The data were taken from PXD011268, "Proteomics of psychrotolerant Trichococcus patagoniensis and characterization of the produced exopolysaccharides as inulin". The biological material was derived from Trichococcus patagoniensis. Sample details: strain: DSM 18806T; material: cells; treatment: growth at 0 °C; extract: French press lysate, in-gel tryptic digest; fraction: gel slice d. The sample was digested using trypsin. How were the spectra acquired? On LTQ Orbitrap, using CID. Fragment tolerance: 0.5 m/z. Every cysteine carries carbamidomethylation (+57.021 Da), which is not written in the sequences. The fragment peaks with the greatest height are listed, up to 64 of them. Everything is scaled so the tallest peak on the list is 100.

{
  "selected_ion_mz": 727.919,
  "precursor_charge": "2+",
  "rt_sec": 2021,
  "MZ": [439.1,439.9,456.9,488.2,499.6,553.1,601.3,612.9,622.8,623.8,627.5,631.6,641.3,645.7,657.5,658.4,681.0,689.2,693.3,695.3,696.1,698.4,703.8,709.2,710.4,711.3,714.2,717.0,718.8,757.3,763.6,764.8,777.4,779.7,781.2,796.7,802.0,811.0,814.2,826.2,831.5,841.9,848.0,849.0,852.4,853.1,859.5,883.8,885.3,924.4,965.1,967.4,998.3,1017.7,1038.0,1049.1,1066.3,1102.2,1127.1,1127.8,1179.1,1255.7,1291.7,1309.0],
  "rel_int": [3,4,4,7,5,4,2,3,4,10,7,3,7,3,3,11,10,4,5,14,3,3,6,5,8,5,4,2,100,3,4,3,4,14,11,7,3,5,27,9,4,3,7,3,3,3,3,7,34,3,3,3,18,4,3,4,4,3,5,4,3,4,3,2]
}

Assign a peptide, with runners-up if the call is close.
QAGAEIAGVGIVIEK (prob. 0.99)

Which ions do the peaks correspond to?
b5-H2O 439.1, b5-NH3 439.9, b5 456.9, y4 488.2, b6-NH3 553.1, y5 601.3, y6 658.4, b8-NH3 681.0, p-H2O^2 718.8, y7 757.3, y8 814.2, a10 826.2, y9 885.3, b11 967.4, y10 998.3, b12 1066.3, b14-NH3 1291.7

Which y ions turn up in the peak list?
y4, y5, y6, y7, y8, y9 and y10.

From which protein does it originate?
Xanthine phosphoribosyltransferase (xpt, A0A2T5IRA1), residues 142 to 156.